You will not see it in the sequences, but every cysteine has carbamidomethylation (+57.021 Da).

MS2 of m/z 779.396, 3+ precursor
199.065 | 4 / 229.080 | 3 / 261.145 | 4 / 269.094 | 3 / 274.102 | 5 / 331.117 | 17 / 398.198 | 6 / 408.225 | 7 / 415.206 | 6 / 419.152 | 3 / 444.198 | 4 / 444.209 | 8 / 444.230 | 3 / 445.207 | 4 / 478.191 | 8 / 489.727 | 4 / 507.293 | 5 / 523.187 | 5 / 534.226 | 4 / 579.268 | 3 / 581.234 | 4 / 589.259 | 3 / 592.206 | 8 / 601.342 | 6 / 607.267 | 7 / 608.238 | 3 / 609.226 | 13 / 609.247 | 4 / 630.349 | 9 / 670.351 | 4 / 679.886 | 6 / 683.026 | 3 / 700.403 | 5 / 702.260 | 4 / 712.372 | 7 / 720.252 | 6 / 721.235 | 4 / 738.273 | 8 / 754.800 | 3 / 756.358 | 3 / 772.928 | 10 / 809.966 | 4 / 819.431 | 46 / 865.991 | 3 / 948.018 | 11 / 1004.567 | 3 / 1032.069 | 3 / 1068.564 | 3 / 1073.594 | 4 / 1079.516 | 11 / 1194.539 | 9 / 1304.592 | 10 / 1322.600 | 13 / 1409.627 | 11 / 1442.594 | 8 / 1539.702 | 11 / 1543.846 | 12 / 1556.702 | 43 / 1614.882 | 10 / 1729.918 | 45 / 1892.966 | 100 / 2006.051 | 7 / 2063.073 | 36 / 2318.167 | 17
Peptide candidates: {"DSAGLYDAANVSVVHHVNQALR": "very high, 99%"}
Mods: none
Calculated monoisotopic mass: 2335.1669 Da
Bond coverage: 11 of 21
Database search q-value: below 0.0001
Organism: Caulobacter vibrioides
Cleavage: one end was not made by the enzyme
Order not shown by the fragments: D1-A3, A9-N10, S12-V13, V14-H16, N18-R22
What each peak is: 274.102 b3 | 444.209 b5 | 589.259 b6-H2O | 601.342 y5 | 607.267 b6 | 630.349 y11++ | 679.886 y12++ | 700.403 y6 | 1073.594 y9 | 1543.846 y14 | 1614.882 y15 | 1729.918 y16 | 1892.966 y17 | 2006.051 y18 | 2063.073 y19

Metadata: Biological source: Caulobacter vibrioides NA1000. Recorded for this sample: strain: NA1000; medium: PYE. Enzymatic digestion was performed using trypsin. Which instrument? timsTOF Pro.